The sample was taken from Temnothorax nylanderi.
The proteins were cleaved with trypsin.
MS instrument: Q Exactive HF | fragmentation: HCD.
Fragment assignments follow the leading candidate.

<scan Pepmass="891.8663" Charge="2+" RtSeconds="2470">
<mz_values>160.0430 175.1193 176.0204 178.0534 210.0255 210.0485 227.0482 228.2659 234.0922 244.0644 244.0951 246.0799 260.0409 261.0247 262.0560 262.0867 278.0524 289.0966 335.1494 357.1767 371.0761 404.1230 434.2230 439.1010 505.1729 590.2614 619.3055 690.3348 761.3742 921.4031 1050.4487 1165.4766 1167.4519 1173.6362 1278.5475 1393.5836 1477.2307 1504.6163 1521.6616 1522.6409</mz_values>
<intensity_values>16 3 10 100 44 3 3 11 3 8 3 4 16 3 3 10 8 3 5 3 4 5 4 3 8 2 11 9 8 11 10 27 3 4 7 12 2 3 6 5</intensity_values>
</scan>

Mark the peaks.
175.1193 y1, 335.1494 y2, 434.2230 y3, 619.3055 y5, 690.3348 y6, 761.3742 y7, 921.4031 y8, 1050.4487 y9, 1165.4766 y10, 1278.5475 y11, 1393.5836 y12, 1521.6616 y13, 262.0867 b2, 505.1729 b4, 1504.6163 y13-NH3, 234.0922 a2, 357.1767 internal QDI, 404.1230 internal C[Carbamidomethyl]QD

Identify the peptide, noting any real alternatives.
TC[Carbamidomethyl]QDIDEC[Carbamidomethyl]AAGQVC[Carbamidomethyl]R
Reliability: secure

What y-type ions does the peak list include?
y1, y2, y3, y5, y6, y7, y8, y9, y10, y11, y12 and y13.

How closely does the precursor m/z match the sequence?
Calculation gives m/z 891.8638, hence an error of +2.8 ppm.

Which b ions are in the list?
b2 and b4.

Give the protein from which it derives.
Fibrillin-3-like (LOC112459773, A0A6J1QF31, Temnothorax curvispinosus), residues 1508 to 1522.